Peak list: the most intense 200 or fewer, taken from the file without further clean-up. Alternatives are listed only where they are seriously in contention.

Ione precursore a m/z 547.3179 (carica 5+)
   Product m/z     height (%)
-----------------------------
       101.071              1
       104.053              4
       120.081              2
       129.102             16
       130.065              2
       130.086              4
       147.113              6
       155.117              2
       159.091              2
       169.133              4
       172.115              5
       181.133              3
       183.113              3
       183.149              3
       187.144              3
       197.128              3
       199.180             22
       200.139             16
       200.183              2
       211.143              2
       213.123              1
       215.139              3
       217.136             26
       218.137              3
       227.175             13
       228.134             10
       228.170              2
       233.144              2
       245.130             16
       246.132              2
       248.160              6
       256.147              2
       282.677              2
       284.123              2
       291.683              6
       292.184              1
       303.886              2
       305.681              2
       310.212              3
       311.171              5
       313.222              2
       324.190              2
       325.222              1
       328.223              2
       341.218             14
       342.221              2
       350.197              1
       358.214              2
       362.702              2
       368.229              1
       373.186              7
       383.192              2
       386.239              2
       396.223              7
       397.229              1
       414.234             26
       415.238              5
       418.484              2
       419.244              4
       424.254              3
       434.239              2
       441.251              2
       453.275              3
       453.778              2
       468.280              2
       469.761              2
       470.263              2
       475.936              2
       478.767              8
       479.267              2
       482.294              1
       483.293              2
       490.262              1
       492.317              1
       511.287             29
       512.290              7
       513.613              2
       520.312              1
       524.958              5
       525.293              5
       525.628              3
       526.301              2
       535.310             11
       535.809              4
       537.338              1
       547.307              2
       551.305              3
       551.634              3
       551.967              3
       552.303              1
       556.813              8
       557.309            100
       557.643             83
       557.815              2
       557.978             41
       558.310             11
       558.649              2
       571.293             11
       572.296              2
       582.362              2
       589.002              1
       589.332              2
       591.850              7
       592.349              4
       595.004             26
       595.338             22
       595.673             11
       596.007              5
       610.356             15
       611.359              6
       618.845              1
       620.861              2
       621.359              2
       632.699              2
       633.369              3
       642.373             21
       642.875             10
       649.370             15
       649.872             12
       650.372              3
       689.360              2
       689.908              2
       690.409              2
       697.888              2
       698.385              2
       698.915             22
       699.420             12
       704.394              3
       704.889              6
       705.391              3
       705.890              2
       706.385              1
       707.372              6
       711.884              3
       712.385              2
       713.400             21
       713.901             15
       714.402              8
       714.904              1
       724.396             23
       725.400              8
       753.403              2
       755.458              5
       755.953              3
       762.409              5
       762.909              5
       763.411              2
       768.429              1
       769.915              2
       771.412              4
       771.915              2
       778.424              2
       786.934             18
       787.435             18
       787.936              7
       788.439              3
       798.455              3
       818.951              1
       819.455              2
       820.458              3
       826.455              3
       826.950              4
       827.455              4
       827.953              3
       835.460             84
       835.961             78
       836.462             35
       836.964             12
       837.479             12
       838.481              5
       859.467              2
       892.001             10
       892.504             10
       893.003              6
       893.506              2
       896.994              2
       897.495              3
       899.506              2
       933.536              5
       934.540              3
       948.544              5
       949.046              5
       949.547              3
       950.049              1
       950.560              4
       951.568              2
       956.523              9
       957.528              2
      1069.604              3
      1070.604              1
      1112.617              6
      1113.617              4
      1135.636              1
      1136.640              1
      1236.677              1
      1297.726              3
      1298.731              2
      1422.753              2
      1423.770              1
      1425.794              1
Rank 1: KVGEPVNLLIPFQGKPRPQVTWTK (confidence 99%)
PTMs: none
Elemental formula: C128H206N34O32
Bond coverage: 18 of 23
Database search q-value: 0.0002
Species: Homo sapiens
Order not shown by the fragments: K1-V2, G3-E4, P16-R17, Q19-T21
Identified fragments: 101.071 -> imm(Q), 120.081 -> imm(F), 129.102 -> y1-H2O, 130.086 -> y1-NH3, 147.113 -> y1, 159.091 -> imm(W), 169.133 -> internal PV-CO, 197.128 -> internal PV, 199.180 -> internal LL-CO, 200.139 -> internal NL-CO, 200.183 -> internal LL-CO 13C, 211.143 -> b2-NH3, 227.175 -> internal LL, 228.134 -> internal NL, 228.170 -> b2, 248.160 -> y2, 256.147 -> b5^2+, 284.123 -> internal GEP, 305.681 -> b6^2+, 311.171 -> internal PVN, 341.218 -> internal NLL, 342.221 -> internal NLL 13C, 358.214 -> internal IPF, 362.702 -> b7^2+, 373.186 -> internal PFQ, 383.192 -> internal VGEP, 386.239 -> a4, 396.223 -> b4-H2O, 397.229 -> b4-H2O 13C, 414.234 -> b4, 415.238 -> b4 13C, 419.244 -> b8^2+, 424.254 -> internal PVNL, 434.239 -> y3, 475.936 -> y12^3+, 483.293 -> a5, 511.287 -> b5, 512.290 -> b5 13C, 524.958 -> y13^3+, 525.293 -> y13^3+ 13C, 525.628 -> y13^3+ 13C2, 537.338 -> internal PVNLL, 556.813 -> y9^2+, 557.309 -> y14^3+, 557.643 -> y14^3+ 13C, 557.978 -> y14^3+ 13C2, 558.310 -> y14^3+ 13C3, 582.362 -> a6, 595.004 -> y15^3+, 595.338 -> y15^3+ 13C, 595.673 -> y15^3+ 13C2, 596.007 -> y15^3+ 13C3, 610.356 -> b6, 611.359 -> b6 13C, 620.861 -> y10^2+, 621.359 -> y10^2+ 13C, 632.699 -> y16^3+, 649.370 -> y11^2+, 649.872 -> y11^2+ 13C, 650.372 -> y11^2+ 13C2, 704.394 -> y12-H2O^2+, 704.889 -> y12-NH3^2+, 705.391 -> y12-NH3^2+ 13C, 705.890 -> y12-NH3^2+ 13C2, 706.385 -> y12-NH3^2+ 13C3, 707.372 -> b7-NH3, 713.400 -> y12^2+, 713.901 -> y12^2+ 13C, 714.402 -> y12^2+ 13C2, 714.904 -> y12^2+ 13C3, 724.396 -> b7, 725.400 -> b7 13C, 762.409 -> y6, 763.411 -> y6 13C, 778.424 -> y13-NH3^2+, 786.934 -> y13^2+, 787.435 -> y13^2+ 13C, 787.936 -> y13^2+ 13C2, 788.439 -> y13^2+ 13C3, 820.458 -> b8-NH3, 826.455 -> y14-H2O^2+, 826.950 -> y14-NH3^2+, 827.455 -> y14-NH3^2+ 13C, 827.953 -> y14-NH3^2+ 13C2, 835.460 -> y14^2+, 835.961 -> y14^2+ 13C, 836.462 -> y14^2+ 13C2, 836.964 -> y14^2+ 13C3, 837.479 -> b8, 838.481 -> b8 13C, 859.467 -> y7, 892.001 -> y15^2+, 892.504 -> y15^2+ 13C, 893.003 -> y15^2+ 13C2, 893.506 -> y15^2+ 13C3, 933.536 -> b9-NH3, 934.540 -> b9-NH3 13C, 948.544 -> y16^2+, 949.046 -> y16^2+ 13C, 949.547 -> y16^2+ 13C2, 950.049 -> y16^2+ 13C3, 950.560 -> b9, 951.568 -> b9 13C, 1112.617 -> y9, 1113.617 -> y9 13C, 1297.726 -> y11, 1298.731 -> y11 13C, 1425.794 -> y12

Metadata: organism=Homo sapiens. Protease for the digest: trypsin. MS/MS on Q Exactive, fragmentation by HCD.